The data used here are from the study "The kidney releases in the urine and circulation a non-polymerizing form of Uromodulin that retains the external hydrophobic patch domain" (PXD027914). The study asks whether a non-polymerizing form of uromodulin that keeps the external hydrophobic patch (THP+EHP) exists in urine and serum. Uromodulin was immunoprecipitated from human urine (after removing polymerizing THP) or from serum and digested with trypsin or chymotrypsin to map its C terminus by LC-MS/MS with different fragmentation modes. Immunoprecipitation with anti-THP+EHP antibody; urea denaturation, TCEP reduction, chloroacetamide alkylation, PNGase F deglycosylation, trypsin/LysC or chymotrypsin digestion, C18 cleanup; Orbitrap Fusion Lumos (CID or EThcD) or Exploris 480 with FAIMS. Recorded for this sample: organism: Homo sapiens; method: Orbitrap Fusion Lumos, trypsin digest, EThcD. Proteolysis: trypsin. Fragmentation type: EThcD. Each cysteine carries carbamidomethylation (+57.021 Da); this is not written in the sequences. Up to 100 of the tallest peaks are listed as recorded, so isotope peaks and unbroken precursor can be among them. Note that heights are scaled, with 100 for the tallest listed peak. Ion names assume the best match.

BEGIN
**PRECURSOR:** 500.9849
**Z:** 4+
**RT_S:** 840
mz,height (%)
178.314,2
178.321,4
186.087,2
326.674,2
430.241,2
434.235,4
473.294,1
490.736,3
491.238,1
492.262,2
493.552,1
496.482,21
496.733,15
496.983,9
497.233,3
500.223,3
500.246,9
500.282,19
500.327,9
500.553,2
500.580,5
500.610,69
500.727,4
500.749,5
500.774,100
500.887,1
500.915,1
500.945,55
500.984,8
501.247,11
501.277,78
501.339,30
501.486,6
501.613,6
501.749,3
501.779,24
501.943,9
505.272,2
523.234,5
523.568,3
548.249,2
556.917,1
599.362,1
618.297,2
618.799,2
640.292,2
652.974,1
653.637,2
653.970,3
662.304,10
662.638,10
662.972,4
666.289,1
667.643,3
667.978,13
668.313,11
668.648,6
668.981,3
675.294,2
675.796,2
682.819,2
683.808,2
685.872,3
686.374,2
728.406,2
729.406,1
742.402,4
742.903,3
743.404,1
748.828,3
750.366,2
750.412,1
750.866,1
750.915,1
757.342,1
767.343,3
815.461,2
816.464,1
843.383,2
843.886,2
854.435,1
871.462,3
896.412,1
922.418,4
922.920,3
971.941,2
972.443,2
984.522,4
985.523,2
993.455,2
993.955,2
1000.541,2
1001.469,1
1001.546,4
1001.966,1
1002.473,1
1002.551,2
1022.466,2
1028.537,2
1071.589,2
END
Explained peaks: 186.087 (int. GQ), 326.674 (y6²⁺), 434.235 (y4), 490.736 (c10²⁺), 491.238 (c10²⁺ isotope), 496.482 (precursor-H2O⁴⁺), 496.733 (precursor-NH3⁴⁺), 496.983 (precursor-NH3⁴⁺ isotope), 497.233 (precursor-NH3⁴⁺ 2nd isotope), 500.984 (precursor⁴⁺), 505.272 (y5), 523.234 (b16³⁺), 523.568 (b16³⁺ isotope), 556.917 (b17³⁺), 618.297 (z12²⁺), 618.799 (z12²⁺ isotope), 640.292 (c13²⁺), 667.643 (precursor³⁺), 675.294 (b14²⁺), 675.796 (b14²⁺ isotope), 682.819 (z13²⁺), 683.808 (c14²⁺), 748.828 (b15²⁺), 757.342 (c15²⁺), 767.343 (c8), 843.383 (c17²⁺), 843.886 (c17²⁺ isotope), 922.418 (c19²⁺), 922.920 (c19²⁺ isotope), 1022.466 (z10)
Proposed sequence: GHGQSPGERGDSPSFATSAR
Estimated probability: 0.99
Not ruled out: none in contention
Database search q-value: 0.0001
Neutral mass: 1999.910 Da
Order not fixed by the main ion series: G1-G7, R9-G10, D11-P13, S18-A19